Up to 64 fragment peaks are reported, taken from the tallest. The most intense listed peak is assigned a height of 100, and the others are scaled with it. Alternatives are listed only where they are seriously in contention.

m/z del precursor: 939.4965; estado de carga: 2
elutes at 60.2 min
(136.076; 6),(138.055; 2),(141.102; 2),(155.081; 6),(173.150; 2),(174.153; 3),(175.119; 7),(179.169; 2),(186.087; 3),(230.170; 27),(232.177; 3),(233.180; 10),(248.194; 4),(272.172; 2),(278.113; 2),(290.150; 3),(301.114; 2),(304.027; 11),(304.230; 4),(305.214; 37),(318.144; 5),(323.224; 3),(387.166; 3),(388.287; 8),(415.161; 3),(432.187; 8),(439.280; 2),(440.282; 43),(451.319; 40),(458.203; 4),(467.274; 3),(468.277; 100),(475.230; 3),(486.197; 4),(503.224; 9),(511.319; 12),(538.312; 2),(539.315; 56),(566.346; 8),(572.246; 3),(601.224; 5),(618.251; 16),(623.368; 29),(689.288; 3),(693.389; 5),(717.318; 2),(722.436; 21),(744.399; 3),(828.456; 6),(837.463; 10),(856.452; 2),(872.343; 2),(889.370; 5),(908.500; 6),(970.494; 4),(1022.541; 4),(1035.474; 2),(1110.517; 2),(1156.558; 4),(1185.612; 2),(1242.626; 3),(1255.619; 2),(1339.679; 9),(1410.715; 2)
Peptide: (tmtpro)-YAPGYNADVGDK(tmtpro) (99%)
Matched intensity: 76%; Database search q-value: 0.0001; Neutral mass: 1876.978 Da
Interpreted peaks: b1 468.277, b2 539.315, a1 440.282, y1 451.319, whole tag 305.214, y3 623.368, y4 722.436, internal-PGYNAD 618.251, a2 511.319, y5 837.463, y10 1339.679, internal-PGYNA 503.224, y2 566.346, internal-PGYN 432.187, imm. Y 136.076, internal-PG 155.081, y6 908.500, a5 828.456, internal-PGY 318.144, b4 693.389, b8 1156.558, y7 1022.541, b6 970.494, y9 1242.626, internal-NA 186.087, b5 856.452, internal-YN 278.113, y11 1410.715, internal-NAD 301.114, b9 1255.619, y8 1185.612

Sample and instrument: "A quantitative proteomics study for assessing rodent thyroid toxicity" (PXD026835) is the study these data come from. The sample under study is from Rattus norvegicus. Male Wistar rats were fed the direct thyroid toxicant propylthiouracil or the indirect toxicant phenytoin at two doses for 2 or 4 weeks, or 4 weeks plus 2 weeks recovery, with vehicle-diet controls, to study thyroid toxicity by multi-omics. Liver and thyroid proteomes were measured in TMTpro 16-plex mixes, each combining treatment groups, controls and a pooled reference. The runs here are the two fractions of one liver TMT mix. Recorded for this sample: strain: Wistar (RjHan:WI), male; material: liver; fraction: 2. The digesting enzyme was trypsin. These are HCD spectra acquired on Q Exactive HF.